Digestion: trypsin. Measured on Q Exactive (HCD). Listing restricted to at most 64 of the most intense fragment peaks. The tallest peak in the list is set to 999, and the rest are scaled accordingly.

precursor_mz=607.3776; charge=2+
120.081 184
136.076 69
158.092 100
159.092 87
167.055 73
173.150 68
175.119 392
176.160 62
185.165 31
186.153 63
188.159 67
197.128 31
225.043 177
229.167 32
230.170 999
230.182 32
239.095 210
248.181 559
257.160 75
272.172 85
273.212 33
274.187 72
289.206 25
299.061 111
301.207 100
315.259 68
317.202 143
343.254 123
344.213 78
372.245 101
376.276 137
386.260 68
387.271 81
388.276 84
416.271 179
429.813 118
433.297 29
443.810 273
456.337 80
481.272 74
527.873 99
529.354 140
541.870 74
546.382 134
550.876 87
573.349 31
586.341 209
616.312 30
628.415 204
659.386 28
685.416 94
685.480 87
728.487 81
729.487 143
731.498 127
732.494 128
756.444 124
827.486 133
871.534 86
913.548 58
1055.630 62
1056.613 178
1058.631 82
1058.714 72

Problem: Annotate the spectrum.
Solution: y1 at 175.119, y2 at 274.187, y3 at 387.271, y6 at 628.415, y9 at 913.548, b1 at 301.207, b2 at 372.245, b4 at 586.341, b6 at 756.444, b7 at 827.486, y1-NH3 at 158.092, y2-NH3 at 257.160, a1 at 273.212, cleaved tag at 230.170

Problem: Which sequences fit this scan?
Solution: [+229.1629]-AAVDVAALVR, almost certain

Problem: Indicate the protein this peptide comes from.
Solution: PDZ domain-containing protein MAGIX (MAGIX, Q9H6Y5), residues 44 to 53.

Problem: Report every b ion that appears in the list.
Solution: b1, b2, b4, b6 and b7.

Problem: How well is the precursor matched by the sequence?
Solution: Theoretical m/z 607.3769; mass error +1.1 ppm.